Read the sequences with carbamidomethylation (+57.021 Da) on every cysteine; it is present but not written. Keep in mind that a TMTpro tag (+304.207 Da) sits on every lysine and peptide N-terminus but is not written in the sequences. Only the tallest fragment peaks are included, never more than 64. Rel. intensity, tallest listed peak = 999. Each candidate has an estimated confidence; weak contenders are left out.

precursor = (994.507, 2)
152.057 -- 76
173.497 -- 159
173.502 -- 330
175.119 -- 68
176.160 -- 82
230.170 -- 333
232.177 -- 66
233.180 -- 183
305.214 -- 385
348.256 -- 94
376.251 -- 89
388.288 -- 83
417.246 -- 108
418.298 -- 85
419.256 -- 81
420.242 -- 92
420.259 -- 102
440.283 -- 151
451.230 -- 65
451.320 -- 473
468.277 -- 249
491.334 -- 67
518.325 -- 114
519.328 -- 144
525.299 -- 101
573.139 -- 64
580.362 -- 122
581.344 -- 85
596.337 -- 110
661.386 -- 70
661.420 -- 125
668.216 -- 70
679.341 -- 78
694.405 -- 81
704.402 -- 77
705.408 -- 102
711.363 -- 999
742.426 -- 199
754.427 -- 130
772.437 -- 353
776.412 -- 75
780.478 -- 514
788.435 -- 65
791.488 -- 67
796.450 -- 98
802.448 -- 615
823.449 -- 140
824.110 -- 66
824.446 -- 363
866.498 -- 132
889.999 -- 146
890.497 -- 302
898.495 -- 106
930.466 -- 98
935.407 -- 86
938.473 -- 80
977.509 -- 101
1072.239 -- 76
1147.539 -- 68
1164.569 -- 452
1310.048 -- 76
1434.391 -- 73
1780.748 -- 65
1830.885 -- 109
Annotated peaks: 451.320 y1, 580.362 y2, 694.405 y3, 823.449 y4, 938.473 y5, 1164.569 y7, 468.277 b1, 525.299 b2, 596.337 b3, 711.363 b4, 824.446 b5, 440.283 a1, 796.450 a5, 305.214 tag ion
Leading candidate: YGADIPEDENEK 99%
Formula: C74[13C]14H136N16[15N]4O31; Backbone bonds with an ion: 10 of 11; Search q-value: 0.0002

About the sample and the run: Organism(s): Rattus norvegicus. Sample conditions: material: whole brain. Peptides were produced with trypsin as the protease. The fragmentation method was HCD, and the measurements were made on Orbitrap Fusion.